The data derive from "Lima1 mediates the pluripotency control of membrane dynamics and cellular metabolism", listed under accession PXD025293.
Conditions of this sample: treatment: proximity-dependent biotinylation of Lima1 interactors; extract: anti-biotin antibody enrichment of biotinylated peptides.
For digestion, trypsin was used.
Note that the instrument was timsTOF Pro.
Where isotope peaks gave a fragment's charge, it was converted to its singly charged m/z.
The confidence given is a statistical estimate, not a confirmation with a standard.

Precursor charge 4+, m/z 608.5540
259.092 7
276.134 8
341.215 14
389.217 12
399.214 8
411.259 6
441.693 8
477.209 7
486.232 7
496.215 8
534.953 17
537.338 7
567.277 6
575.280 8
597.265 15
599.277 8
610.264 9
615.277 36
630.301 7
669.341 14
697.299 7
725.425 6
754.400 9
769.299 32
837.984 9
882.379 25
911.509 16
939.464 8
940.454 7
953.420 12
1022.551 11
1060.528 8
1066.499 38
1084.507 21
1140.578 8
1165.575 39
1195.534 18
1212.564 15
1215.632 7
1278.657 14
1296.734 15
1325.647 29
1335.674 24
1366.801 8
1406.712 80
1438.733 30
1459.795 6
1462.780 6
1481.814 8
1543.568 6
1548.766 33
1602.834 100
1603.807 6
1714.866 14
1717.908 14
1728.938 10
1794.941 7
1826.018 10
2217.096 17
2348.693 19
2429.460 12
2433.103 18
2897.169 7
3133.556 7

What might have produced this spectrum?
DVPETWTPVAGIVIALC[+57.0215]C[+57.0215]HHR [0.99]

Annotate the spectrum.
y14 = 1602.834, y12 = 1406.712, y9 = 1165.575, y8 = 1066.499, int PETWT = 615.277, y5 = 769.299, y6 = 882.379, y11 = 1335.674, y14^3 = 534.953, y19 = 2217.096, y10 = 1278.657, int VAGI = 341.215, y7 = 953.420, y6^2 = 441.693, b19^2 = 1060.528, y7^2 = 477.209, int PVAGIV = 537.338, int TWTP = 486.232

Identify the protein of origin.
tRNA:m(4)X modification enzyme TRM13 homolog (Trmt13, Q8BYH3), residues 319 to 339.